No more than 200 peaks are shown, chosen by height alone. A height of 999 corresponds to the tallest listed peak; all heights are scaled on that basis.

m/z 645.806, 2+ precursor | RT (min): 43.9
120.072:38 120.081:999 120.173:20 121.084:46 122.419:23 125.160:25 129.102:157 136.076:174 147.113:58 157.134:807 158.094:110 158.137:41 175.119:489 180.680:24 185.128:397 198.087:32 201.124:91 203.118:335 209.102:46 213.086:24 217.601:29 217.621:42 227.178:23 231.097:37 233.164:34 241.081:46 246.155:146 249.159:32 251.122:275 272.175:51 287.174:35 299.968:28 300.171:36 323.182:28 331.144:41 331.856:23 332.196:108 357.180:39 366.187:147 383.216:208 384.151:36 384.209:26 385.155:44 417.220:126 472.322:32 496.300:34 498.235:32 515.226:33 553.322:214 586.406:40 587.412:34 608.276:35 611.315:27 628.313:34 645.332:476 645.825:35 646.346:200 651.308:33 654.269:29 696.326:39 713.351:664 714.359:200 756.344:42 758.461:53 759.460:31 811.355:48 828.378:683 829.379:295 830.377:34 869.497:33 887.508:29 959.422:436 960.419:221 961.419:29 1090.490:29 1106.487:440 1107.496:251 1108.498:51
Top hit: AIFMDC[+57.0215]GIHAR, 99%
Mods: carbamidomethylation on C6; Calculated monoisotopic mass: 1289.6009 Da; Bond coverage: 9 of 10; Protein: Mast cell carboxypeptidase A (Cpa3, P15089); Neutral mass: 1289.597 Da; Stretches of unproven order: A1-I2
Fragment annotation: 120.08: Imm-F | 157.13: a2 | 828.38: y7 | 713.35: y6 | 175.12: y1 | 1106.49: y9 | 959.42: y8 | 185.13: b2 | 829.38: y7 M+1 | 1107.50: y9 M+1 | 960.42: y8 M+1 | 553.32: y5 | 383.22: y3 | 714.36: y6 M+1 | 366.19: y3-NH3 | 246.16: y2 | 158.09: y1-NH3 | 332.20: b3 | 1108.50: y9 M+2 | 811.36: y7-NH3 | 209.10: int. HA | 121.08: Imm-F M+1 | 331.14: int. C[+57.0215]GI | 158.14: a2 M+1 | 357.18: y6(2+) | 696.33: y6-NH3 | 496.30: y4 | 830.38: y7 M+2 | 961.42: y8 M+2

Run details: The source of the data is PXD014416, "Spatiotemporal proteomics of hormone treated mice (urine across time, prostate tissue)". Species: Mus musculus. Conditions of this sample: material: prostate; treatment: untreated; time: 8 weeks. The sample was digested using trypsin. Fragment spectra were generated by HCD and measured on Q Exactive.